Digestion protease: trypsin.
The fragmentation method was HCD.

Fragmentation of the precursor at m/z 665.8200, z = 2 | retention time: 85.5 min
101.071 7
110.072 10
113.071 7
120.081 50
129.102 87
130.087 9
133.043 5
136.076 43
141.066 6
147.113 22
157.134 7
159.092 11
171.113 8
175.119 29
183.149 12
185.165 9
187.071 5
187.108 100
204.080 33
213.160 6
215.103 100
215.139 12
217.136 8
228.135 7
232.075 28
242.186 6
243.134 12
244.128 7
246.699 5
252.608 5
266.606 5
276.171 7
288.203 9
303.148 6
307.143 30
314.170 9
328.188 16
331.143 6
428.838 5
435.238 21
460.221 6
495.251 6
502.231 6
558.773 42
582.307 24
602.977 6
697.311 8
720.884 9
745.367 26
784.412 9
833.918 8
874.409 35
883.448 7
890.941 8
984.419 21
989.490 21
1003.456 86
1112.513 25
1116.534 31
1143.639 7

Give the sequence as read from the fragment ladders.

The neutral mass calculated from the precursor m/z 665.8200 and charge 2+ is 1329.625 Da.

For the y series, read from the C-terminus and start from water plus a proton (19.018):
y1 147.113: +128.095 = K
y2 307.143: +160.030 = C(+57.02)
y3 435.238: +128.095 = K
y4 582.307: +147.069 = F
y5 745.367: +163.060 = Y
y6 874.409: +129.042 = E
y7 1003.456: +129.047 = E
y8 1116.534: +113.078 = L/I
From the last y ion to the whole peptide (MH+): 214.10 = a gap that fits D + V (order open)

The b series goes from the N-terminus, and its starting value is a proton (1.007):
b2 215.103: +214.096 = a gap that fits D + V (order open)
b3 328.188: +113.085 = L/I

Result: {214.096}LEEYFKC[Carbamidomethyl]K, incomplete where a mass is shown. Leu and Ile weigh the same, so both are written L.

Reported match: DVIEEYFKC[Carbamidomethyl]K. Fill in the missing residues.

Gap 214.096 -> DV (214.095)
Calculated mass 1329.627 Da; observed 1329.625 Da.

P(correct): 0.99
Peak assignments: 120.08 -> F immonium, 129.10 -> y(1)-H2O+, 130.09 -> y(1)-NH3+, 133.04 -> C(cam) immonium, 136.08 -> Y immonium, 147.11 -> y(1)+, 185.17 -> internal VI-CO, 187.11 -> a(2)+, 213.16 -> internal VI, 215.10 -> b(2)+, 215.14 -> internal IE-CO, 243.13 -> internal IE, 276.17 -> internal FK, 307.14 -> y(2)+, 328.19 -> b(3)+, 435.24 -> y(3)+, 502.23 -> y(7)++, 558.77 -> y(8)++, 582.31 -> y(4)+, 745.37 -> y(5)+, 874.41 -> y(6)+, 1003.46 -> y(7)+, 1116.53 -> y(8)+